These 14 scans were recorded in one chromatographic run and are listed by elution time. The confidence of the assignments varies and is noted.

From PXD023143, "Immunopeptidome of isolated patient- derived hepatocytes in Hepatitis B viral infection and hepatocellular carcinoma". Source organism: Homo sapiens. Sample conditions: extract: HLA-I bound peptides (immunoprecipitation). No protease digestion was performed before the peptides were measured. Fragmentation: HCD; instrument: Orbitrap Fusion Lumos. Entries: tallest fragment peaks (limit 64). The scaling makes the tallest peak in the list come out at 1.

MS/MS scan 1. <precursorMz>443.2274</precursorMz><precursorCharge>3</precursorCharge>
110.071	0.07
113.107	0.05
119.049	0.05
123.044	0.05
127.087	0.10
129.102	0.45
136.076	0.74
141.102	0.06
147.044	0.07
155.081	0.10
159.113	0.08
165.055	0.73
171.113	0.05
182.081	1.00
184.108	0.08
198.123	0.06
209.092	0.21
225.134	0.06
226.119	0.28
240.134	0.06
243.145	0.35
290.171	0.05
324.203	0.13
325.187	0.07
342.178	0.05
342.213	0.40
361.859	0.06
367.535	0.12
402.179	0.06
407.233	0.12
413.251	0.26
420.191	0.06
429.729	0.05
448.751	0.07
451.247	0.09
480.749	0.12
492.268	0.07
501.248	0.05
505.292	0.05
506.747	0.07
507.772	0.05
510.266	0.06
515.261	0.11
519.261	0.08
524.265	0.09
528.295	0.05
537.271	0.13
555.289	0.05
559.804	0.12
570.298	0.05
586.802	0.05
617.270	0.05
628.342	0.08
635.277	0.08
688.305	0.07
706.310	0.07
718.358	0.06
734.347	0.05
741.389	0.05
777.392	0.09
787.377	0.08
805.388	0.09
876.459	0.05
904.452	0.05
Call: NKVASQKGM(ox)SVY - confident, 98%
Theoretical neutral mass: 1326.6602 Da; Share of listed intensity explained: 47%; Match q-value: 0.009
Fragment assignments: 182.081 = y1, 243.145 = b2, 342.213 = b3, 413.251 = b4, 628.342 = b6, 407.233 = b8^2, 480.749 = b9^2, 524.265 = b10^2, 225.134 = b2-18, 226.119 = b2-17, 324.203 = b3-18, 325.187 = b3-17, 198.123 = b4-18^2, 515.261 = b10-18^2, 171.113 = internal-VA, 420.191 = internal-KGM(ox)S, 136.076 = imm Y

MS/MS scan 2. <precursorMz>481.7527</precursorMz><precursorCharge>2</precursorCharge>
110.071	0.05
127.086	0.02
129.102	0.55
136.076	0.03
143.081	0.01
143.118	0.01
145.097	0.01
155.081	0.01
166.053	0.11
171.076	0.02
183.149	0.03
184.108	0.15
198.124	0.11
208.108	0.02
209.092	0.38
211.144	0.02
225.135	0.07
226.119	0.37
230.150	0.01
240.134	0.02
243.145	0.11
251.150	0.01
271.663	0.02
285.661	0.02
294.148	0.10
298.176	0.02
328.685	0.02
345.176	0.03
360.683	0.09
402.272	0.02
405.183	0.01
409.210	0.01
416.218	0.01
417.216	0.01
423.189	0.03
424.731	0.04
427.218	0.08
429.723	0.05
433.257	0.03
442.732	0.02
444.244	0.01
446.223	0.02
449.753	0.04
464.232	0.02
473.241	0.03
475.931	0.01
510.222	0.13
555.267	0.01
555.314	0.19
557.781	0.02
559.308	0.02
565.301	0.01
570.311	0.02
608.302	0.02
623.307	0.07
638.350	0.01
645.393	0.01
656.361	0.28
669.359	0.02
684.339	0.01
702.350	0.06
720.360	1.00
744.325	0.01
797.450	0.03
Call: NKPLSEKM(ox) - confident, 99%
Theoretical neutral mass: 961.4903 Da; Share of listed intensity explained: 63%; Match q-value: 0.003
Fragment assignments: 166.053 = y1, 294.148 = y2, 423.189 = y3, 510.222 = y4, 623.307 = y5, 720.360 = y6, 360.683 = y6^2, 424.731 = y7^2, 243.145 = b2, 669.359 = b6, 797.450 = b7, 230.150 = y2-64, 405.183 = y3-18, 446.223 = y4-64, 559.308 = y5-64, 656.361 = y6-64, 702.350 = y6-18, 328.685 = y6-64^2, 416.218 = y7-17^2, 225.135 = b2-18, 226.119 = b2-17, 449.753 = prec-64^2, 473.241 = prec-17^2, 183.149 = internal-PL-28, 211.144 = internal-PL, 298.176 = internal-PLS, 345.176 = internal-SEK, 427.218 = internal-PLSE, 555.314 = internal-PLSEK

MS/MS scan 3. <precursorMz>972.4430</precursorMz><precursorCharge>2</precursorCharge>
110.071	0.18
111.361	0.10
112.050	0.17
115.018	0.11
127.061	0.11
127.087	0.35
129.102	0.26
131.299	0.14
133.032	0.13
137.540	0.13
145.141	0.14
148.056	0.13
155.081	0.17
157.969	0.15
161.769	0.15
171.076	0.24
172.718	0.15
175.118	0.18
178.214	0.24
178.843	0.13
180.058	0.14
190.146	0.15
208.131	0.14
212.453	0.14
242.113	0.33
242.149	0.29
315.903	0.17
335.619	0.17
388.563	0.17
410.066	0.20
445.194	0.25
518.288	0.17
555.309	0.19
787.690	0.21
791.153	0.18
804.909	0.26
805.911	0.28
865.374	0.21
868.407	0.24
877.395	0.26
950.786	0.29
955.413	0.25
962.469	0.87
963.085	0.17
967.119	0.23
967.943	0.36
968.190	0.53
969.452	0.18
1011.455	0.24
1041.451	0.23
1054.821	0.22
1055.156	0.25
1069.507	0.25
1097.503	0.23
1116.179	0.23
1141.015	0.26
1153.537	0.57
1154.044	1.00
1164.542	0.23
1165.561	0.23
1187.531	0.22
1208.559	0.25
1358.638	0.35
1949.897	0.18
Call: unknown

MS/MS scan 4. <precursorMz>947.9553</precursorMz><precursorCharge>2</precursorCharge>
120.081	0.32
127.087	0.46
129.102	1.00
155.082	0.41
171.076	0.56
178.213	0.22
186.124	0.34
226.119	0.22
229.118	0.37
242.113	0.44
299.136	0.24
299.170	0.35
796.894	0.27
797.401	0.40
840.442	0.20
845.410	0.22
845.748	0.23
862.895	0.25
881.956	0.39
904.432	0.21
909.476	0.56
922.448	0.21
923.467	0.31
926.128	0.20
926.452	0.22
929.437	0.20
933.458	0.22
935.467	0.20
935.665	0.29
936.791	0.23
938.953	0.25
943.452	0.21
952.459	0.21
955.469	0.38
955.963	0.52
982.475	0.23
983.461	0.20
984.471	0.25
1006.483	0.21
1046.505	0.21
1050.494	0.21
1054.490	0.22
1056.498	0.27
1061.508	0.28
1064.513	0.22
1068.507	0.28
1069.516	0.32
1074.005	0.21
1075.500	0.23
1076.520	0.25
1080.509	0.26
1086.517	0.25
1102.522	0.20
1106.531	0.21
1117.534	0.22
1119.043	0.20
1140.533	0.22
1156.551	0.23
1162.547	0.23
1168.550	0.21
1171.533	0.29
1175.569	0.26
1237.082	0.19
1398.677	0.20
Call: none found

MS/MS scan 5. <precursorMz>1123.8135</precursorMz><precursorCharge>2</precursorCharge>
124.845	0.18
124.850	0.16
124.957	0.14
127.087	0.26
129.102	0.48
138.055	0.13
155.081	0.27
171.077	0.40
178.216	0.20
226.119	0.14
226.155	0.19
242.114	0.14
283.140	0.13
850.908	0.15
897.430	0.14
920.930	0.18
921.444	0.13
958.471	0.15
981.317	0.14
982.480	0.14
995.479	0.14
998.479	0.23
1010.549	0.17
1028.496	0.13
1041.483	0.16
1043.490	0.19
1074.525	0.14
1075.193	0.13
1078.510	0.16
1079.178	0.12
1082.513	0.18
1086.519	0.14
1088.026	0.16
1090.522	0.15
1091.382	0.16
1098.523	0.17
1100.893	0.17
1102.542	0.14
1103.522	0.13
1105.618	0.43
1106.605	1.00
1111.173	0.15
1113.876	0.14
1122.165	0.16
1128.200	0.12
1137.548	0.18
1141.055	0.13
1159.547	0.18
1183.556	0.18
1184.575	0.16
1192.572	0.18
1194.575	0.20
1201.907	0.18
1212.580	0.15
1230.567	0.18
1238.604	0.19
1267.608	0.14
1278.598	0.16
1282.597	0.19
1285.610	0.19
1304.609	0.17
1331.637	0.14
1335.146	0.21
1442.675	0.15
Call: unidentified

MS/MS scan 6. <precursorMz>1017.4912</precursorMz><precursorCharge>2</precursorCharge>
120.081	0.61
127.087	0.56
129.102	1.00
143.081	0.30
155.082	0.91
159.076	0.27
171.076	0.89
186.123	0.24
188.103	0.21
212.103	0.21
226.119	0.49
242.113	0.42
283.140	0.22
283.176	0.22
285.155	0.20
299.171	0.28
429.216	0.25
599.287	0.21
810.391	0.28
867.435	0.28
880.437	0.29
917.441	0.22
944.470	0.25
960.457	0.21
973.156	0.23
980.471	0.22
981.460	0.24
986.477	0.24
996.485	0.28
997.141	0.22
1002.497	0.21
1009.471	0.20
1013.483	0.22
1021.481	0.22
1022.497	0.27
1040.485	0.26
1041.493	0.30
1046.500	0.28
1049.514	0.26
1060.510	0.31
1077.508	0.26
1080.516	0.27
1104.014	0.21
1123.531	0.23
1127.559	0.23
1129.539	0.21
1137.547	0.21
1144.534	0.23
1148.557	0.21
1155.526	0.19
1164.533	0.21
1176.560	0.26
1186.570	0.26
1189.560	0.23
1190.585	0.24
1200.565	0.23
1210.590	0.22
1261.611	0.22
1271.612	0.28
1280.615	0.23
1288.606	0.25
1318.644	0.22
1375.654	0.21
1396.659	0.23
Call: no peptide assigned

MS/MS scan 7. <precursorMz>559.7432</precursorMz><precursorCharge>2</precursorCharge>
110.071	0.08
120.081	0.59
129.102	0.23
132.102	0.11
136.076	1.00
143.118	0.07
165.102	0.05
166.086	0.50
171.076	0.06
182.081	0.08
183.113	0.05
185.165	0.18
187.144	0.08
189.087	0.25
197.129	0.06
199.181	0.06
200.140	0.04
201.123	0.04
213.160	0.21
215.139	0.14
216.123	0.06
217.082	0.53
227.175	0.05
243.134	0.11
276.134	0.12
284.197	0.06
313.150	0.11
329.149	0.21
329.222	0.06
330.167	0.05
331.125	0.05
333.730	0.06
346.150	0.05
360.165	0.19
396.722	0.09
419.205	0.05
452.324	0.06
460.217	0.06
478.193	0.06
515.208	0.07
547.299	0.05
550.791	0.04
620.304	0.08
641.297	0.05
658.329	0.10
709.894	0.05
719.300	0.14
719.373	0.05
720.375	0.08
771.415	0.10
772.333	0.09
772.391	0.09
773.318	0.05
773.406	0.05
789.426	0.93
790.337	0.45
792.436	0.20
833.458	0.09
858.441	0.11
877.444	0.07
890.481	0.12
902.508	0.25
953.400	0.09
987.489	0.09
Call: FQSDPSGAYF - probable, 90%
Theoretical neutral mass: 1117.4716 Da; Share of listed intensity explained: 37%; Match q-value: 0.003
Fragment assignments: 166.086 = y1, 329.149 = y2, 641.297 = y6, 276.134 = b2, 478.193 = b4, 719.300 = b7, 790.337 = b8, 953.400 = b9, 772.333 = b8-18, 773.318 = b8-17, 313.150 = internal-PSGA, 331.125 = internal-QSD, 120.081 = imm F, 136.076 = imm Y
Apparently also in the isolation window: SELPRFQEL (2+), giving 132.102 = y1, 217.082 = b2, 330.167 = b3, 789.426 = y6, 858.441 = b7, 902.508 = y7, 987.489 = b8

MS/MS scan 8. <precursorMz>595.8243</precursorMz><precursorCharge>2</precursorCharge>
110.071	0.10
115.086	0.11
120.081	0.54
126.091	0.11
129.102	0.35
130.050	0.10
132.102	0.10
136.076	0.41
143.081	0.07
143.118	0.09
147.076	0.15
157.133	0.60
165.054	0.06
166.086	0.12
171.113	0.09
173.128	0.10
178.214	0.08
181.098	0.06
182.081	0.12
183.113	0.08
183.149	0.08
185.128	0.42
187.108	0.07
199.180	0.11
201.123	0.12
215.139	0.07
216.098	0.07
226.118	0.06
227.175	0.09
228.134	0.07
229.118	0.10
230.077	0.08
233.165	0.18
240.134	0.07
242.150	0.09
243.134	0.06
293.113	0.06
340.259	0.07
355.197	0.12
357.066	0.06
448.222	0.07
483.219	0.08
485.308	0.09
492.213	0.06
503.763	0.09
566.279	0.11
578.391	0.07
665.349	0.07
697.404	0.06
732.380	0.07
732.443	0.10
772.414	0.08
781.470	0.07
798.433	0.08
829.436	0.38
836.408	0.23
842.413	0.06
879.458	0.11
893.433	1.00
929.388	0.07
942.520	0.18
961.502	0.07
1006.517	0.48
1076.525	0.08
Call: ALLGGNVRMM(ox)L - possible, 50%; or ALLGGNVRM(ox)ML - possible, 45%
The peaks do not settle the modification site.
Fragment assignments under the best match: 132.102 = y1, 566.279 = y4, 665.349 = y5, 836.408 = y7, 893.433 = y8, 1006.517 = y9, 503.763 = y9^2, 185.128 = b2, 781.470 = b8, 215.139 = y2-64, 772.414 = y7-64, 829.436 = y8-64, 942.520 = y9-64, 157.133 = a2, 228.134 = internal-LGG

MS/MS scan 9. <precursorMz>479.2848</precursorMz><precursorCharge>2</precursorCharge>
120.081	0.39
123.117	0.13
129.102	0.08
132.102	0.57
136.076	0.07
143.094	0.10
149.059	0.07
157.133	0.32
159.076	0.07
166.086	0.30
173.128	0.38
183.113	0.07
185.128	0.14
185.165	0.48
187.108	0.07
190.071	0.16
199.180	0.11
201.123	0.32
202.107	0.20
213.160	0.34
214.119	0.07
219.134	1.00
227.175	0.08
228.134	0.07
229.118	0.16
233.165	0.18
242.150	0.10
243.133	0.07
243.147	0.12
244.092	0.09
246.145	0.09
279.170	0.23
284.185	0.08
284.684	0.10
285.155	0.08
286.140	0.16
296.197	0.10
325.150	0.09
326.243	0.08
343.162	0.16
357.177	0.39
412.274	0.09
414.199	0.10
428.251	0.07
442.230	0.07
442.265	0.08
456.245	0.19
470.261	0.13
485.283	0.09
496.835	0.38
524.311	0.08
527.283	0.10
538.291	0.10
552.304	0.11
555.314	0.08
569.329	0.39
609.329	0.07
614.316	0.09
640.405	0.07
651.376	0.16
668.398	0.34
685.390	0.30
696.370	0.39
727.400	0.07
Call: unidentified

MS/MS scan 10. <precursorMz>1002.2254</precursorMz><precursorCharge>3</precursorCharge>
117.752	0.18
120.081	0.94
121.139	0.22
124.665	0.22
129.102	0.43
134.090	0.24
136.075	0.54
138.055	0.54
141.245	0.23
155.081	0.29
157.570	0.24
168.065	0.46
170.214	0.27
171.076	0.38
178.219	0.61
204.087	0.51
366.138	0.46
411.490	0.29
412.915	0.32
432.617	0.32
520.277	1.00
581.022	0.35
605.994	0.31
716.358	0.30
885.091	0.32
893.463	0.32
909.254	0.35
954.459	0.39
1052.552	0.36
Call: no reliable match

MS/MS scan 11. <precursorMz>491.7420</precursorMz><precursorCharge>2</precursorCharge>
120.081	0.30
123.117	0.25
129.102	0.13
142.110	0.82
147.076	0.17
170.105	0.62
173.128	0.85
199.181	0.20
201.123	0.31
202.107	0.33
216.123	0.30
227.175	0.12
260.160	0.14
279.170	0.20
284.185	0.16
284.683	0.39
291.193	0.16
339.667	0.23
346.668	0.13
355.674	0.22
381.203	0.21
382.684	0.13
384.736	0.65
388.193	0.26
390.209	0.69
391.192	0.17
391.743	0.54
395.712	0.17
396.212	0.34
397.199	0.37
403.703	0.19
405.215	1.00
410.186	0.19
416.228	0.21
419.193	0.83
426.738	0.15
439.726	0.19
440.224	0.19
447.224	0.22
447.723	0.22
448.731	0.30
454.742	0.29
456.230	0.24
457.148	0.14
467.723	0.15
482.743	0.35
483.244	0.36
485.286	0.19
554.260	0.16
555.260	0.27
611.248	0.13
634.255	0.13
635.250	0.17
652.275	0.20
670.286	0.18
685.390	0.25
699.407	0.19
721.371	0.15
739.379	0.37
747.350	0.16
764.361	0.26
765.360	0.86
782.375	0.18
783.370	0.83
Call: unknown

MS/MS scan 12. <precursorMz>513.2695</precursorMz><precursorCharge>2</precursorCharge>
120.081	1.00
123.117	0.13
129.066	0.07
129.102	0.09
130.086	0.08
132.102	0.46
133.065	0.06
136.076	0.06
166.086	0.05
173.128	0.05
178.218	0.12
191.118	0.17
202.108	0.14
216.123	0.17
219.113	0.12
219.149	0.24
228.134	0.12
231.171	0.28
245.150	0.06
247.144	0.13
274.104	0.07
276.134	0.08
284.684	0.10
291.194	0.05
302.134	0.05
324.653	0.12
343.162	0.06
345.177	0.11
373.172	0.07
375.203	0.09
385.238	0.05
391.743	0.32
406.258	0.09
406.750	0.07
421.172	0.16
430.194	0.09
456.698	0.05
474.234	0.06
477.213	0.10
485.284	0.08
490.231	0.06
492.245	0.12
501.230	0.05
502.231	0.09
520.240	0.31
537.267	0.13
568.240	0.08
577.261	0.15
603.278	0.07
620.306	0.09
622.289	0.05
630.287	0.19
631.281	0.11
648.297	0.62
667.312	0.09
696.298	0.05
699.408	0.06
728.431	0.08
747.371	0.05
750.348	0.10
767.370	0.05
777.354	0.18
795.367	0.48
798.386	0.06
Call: FASDVQFVL - probable, 95%
Theoretical neutral mass: 1024.5229 Da; Share of listed intensity explained: 61%; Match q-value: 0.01
Fragment assignments: 132.102 = y1, 231.171 = y2, 219.113 = b2, 421.172 = b4, 520.240 = b5, 648.297 = b6, 795.367 = b7, 502.231 = b5-18, 630.287 = b6-18, 777.354 = b7-18, 191.118 = a2, 492.245 = a5, 620.306 = a6, 767.370 = a7, 219.149 = internal-FV-28, 228.134 = internal-VQ, 247.144 = internal-FV, 274.104 = internal-ASD, 276.134 = internal-QF, 302.134 = internal-SDV, 343.162 = internal-DVQ, 373.172 = internal-ASDV, 375.203 = internal-VQF, 430.194 = internal-SDVQ, 490.231 = internal-DVQF, 120.081 = imm F

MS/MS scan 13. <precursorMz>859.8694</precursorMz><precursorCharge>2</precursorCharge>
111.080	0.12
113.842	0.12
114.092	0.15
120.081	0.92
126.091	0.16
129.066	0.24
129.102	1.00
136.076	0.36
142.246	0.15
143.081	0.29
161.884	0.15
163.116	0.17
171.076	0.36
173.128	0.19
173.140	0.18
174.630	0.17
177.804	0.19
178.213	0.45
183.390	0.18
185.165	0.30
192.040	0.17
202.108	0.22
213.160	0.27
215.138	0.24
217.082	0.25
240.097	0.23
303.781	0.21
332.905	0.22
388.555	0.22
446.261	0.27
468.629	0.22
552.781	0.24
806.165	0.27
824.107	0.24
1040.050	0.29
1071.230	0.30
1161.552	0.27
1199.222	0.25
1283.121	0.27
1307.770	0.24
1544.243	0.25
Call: unknown

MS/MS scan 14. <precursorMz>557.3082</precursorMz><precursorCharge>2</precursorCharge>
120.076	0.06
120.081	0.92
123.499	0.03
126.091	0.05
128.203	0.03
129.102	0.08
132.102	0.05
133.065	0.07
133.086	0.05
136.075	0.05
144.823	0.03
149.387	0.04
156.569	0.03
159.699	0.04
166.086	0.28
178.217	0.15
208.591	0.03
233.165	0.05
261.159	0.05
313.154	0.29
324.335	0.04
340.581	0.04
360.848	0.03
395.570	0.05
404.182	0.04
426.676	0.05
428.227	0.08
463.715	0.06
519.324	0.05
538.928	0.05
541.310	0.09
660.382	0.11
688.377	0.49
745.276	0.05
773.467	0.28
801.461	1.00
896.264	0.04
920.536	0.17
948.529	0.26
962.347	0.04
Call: ARAELFLFF - probable, 90%
Theoretical neutral mass: 1112.6019 Da; Share of listed intensity explained: 75%; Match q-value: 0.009
Fragment assignments: 166.086 = y1, 313.154 = y2, 428.227 = b4, 541.310 = b5, 688.377 = b6, 801.461 = b7, 948.529 = b8, 660.382 = a6, 773.467 = a7, 920.536 = a8, 233.165 = internal-LF-28, 261.159 = internal-LF, 120.081 = imm F